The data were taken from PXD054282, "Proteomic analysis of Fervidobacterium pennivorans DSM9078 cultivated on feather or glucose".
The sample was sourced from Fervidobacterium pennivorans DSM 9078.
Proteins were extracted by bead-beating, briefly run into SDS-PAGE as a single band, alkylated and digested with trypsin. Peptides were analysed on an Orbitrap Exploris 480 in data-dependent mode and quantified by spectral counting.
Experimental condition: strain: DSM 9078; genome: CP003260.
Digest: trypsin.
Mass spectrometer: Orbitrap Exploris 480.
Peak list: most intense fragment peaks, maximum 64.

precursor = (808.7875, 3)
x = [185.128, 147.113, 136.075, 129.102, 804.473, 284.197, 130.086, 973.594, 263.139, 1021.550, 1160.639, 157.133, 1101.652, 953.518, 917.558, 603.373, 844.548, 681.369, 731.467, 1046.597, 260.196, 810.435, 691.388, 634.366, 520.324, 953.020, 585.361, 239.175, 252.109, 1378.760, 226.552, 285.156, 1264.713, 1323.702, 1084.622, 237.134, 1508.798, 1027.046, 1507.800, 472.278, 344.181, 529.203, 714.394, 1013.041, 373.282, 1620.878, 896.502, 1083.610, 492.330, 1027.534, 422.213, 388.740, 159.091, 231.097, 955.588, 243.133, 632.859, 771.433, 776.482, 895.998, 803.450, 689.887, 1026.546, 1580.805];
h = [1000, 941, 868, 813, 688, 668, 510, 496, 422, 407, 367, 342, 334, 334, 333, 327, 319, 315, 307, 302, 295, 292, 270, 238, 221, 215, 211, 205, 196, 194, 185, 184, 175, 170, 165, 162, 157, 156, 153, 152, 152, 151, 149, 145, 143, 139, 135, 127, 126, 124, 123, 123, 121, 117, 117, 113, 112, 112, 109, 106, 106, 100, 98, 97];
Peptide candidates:
1. IAVVHNGIIENYQELKTELIK: 99%
PTMs: none
Chemical formula: C110H182N28O33
Calculated mass: 2423.3424 Da
Intensity explained: 88%
Bonds covered: 18 of 20
Protein: Glutamine--fructose-6-phosphate aminotransferase [isomerizing] (glmS, H9UCB6)
Protein positions: 94-114
Protein's organism: Fervidobacterium pennivorans
Neutral mass: 2423.341 Da
Assigned peaks: y1-H2O 129.10, y1-NH3 130.09, imm(Y) 136.08, y1 147.11, a2 157.13, b2 185.13, internal-TE 231.10, internal-VH 237.13, internal-IE 243.13, internal-HN 252.11, y2 260.20, b3 284.20, internal-NGI 285.16, internal-TEL 344.18, y3 373.28, internal-HNGI 422.21, internal-ELKT 472.28, a5 492.33, b5 520.32, y5-H2O 585.36, y5 603.37, y10^2 632.86, b6 634.37, y11-NH3^2 681.37, y11^2 689.89, b7 691.39, y18^3 714.39, y6 731.47, a8 776.48, b8 804.47, y7 844.55, y15^2 896.00, y15^2 iso1 896.50, b9 917.56, y16^2 953.02, y16^2 iso1 953.52, y8-H2O 955.59, y8 973.59, y17-NH3^2 1013.04, y17^2 1021.55, b18^2 1026.55, b18^2 iso1 1027.05, b10 1046.60, y9-NH3 1084.62, y9 1101.65, b11 1160.64, y10 1264.71, b12 1323.70, y11 1378.76, y12 1507.80, y12 iso1 1508.80, b14 1580.81, y13 1620.88